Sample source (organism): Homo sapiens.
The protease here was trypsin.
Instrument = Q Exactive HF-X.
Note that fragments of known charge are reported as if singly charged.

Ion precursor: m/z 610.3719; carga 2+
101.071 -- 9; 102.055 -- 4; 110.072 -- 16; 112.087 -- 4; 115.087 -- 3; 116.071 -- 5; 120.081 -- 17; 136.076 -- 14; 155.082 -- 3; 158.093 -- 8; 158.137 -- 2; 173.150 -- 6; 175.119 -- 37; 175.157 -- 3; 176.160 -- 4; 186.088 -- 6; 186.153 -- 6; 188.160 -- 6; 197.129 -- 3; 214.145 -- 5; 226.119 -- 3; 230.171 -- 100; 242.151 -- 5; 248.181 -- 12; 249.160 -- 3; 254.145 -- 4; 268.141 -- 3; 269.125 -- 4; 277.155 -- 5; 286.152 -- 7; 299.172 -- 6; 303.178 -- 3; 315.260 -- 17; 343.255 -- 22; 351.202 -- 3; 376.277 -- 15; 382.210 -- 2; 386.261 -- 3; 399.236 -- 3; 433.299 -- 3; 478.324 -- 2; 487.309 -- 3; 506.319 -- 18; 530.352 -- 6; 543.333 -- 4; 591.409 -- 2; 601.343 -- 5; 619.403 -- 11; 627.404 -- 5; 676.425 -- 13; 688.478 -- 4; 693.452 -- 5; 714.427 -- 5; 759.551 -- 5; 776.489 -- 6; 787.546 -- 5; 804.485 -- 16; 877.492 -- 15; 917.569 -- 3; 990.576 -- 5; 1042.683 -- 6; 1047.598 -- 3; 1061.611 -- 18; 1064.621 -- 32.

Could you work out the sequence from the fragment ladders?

Given a precursor m/z of 610.3719 and a charge of 2+, the neutral mass equals 1218.729 Da.

y series from the C-terminal end, starting value H2O + H+ (19.018):
y1 175.119: +156.101 = R
y2 303.178: +128.059 = Q
y? 601.343: +298.165 = an unassigned stretch
y? 714.427: +113.084 = L/I
y? 877.492: +163.065 = Y
MH+ - last y ion: 342.24 = L/I with the terminal +229.16

Beginning at a proton (1.007), read the b ions from the N-terminus:
b1 343.255: +342.248 = L/I with the terminal +229.16
b2 506.319: +163.064 = Y
b3 619.403: +113.084 = L/I
b4 676.425: +57.022 = G
b5 804.485: +128.060 = Q
b6 917.569: +113.084 = L/I
Step from the final b ion to the whole peptide (MH+ - H2O): 284.16 = possibly Q + R (order not shown)

Peptide matched to the spectrum: [TMT6plex]-IYLGQLQR, computed mass 1218.729 Da. Note that the steps do not separate L from I.

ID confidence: very high
Assignments:
Imm-Q: 101.071
Imm-R-NH3: 112.087
Imm-Y: 136.076
y_1-NH3: 158.093
y_1: 175.119
intact tag: 230.171
y_2-NH3: 286.152
int. LGQ: 299.172
y_2: 303.178
a_1: 315.260
b_1: 343.255
y_3-NH3: 399.236
a_2: 478.324
b_2: 506.319
a_3: 591.409
y_5: 601.343
b_3: 619.403
b_4: 676.425
y_6: 714.427
a_5: 776.489
b_5: 804.485
y_7: 877.492
b_6: 917.569